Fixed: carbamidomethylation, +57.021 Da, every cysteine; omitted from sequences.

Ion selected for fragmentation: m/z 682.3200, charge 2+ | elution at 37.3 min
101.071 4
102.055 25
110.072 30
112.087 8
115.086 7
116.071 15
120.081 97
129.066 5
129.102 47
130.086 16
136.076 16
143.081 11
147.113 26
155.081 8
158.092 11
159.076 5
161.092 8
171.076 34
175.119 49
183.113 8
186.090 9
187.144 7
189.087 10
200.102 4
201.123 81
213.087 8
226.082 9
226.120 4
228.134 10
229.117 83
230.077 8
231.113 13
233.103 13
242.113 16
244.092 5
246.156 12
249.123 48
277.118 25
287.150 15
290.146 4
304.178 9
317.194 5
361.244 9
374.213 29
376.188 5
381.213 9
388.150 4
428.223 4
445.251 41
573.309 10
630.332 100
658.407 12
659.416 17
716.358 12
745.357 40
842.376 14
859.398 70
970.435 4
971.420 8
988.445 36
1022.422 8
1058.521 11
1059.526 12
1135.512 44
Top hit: VEFENDGQAGAAR
Certainty: 0.90
Competing matches: n/a
Monoisotopic mass: 1362.6164 Da | Precursor mass error: +6.6 ppm | Bond coverage: 11 of 12 | From protein: U2 small nuclear ribonucleoprotein B'' (SNRPB2, P08579) | Species: Homo sapiens | Residues the ladder does not order: V1-E2
What each peak is: 630.33 y7, 120.08 immonium F, 229.12 b2, 201.12 a2, 859.40 y9, 175.12 y1, 249.12 int. EF-CO, 1135.51 y11, 445.25 y5, 745.36 y8, 988.45 y10, 374.21 y4, 277.12 int. EF, 102.06 immonium E, 842.38 y9-NH3, 246.16 y2, 143.08 int. AA, 158.09 y1-NH3, 573.31 y6, 226.08 int. EN-H2O, 971.42 y10-NH3, 112.09 immonium R-NH3, 230.08 int. ND, 115.09 int. AA-CO, 376.19 b3, 129.07 int. AG, 317.19 y3, 244.09 int. EN, 970.44 y10-H2O, 101.07 immonium Q, 200.10 int. QA, 428.22 y5-NH3

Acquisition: The sample was prepared from Homo sapiens. Experimental condition: material: colon mucosa biopsy (sigmoid); clinical group: ulcerative colitis (non-inflamed tissue); method: nanoLC C18, Q Exactive Plus, positive DDA, label-free. The spectra were recorded with HCD fragmentation.